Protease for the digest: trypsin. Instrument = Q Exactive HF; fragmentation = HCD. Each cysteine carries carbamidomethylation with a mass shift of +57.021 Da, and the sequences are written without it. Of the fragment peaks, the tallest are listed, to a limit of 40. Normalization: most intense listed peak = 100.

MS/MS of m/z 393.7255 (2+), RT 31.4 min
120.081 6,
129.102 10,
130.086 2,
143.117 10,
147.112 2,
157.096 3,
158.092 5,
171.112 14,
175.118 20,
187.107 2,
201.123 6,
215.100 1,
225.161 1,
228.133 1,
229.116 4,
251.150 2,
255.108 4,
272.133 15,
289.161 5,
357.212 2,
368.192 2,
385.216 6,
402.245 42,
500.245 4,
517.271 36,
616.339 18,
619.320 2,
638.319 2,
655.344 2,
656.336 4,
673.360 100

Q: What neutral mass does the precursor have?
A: Mass (neutral) 785.436 Da, computed as (m/z − 1.00728) × 2.

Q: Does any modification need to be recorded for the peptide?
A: No modification to report.

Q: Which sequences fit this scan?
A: IGVDINR
Reliability: highly likely, 95%

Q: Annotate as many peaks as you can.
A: internal-GV-CO = 129.102 | a2 = 143.117 | internal-GV = 157.096 | y1-NH3 = 158.092 | b2 = 171.112 | y1 = 175.118 | internal-VD-CO = 187.107 | internal-DI-CO = 201.123 | internal-VD = 215.100 | internal-IN = 228.133 | internal-DI = 229.116 | y2-NH3 = 272.133 | y2 = 289.161 | y3 = 402.245 | y4-NH3 = 500.245 | y4 = 517.271 | y5 = 616.339 | y6-H2O = 655.344 | y6-NH3 = 656.336 | y6 = 673.360

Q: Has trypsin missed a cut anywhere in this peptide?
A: None were missed.

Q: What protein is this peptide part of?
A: RIKEN cDNA 1700013H16 gene (1700013H16Rik, Q9DAC5), residues 143 to 149 (not unique: other genes encoding it, 1).

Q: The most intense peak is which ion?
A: m/z 673.360 represents y6, namely the last 6 residues (GVDINR), charge 1+.

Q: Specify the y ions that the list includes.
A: y1, y2, y3, y4, y5 and y6.